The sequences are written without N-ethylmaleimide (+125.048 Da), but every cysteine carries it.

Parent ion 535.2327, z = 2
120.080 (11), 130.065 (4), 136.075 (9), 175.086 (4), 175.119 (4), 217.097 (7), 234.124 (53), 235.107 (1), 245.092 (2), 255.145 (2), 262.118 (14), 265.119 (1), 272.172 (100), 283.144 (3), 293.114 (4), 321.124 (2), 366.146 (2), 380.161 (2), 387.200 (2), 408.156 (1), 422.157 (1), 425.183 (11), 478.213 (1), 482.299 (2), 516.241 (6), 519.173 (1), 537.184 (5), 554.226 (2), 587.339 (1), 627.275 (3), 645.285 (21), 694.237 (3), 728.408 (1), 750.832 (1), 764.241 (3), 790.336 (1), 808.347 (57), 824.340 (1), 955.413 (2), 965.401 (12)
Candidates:
* NFYEEDPR (99%)
Molecular formula: C47H64N12O17; Mass error: -0.4 ppm; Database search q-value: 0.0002; Measured neutral mass: 1068.451 Da; Order not fixed by the main ion series: none
Peaks accounted for: 120.080 (imm F), 136.075 (imm Y), 175.119 (y1), 234.124 (a2), 245.092 (b2-NH3), 255.145 (y2-NH3), 262.118 (b2), 265.119 (int(YE-CO)), 272.172 (y2), 293.114 (int(YE)), 387.200 (y3), 408.156 (b3-NH3), 422.157 (int(YEE)), 425.183 (b3), 478.213 (y7 2+), 516.241 (y4), 537.184 (int(YEED)), 554.226 (b4), 627.275 (y5-H2O), 645.285 (y5), 790.336 (y6-H2O), 808.347 (y6), 955.413 (y7)

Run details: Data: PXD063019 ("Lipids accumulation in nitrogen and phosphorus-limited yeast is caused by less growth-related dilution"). Species in the dataset: Yarrowia lipolytica and Rhodotorula toruloides. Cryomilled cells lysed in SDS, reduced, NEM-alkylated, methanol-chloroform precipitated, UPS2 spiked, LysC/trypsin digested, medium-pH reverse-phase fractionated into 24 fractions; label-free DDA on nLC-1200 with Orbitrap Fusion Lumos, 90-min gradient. Experimental condition: strain: IFO0880; material: cells; method: label-free data-dependent acquisition, Orbitrap Fusion Lumos. Proteins were proteolysed with trypsin. Fragmentation was carried out by HCD.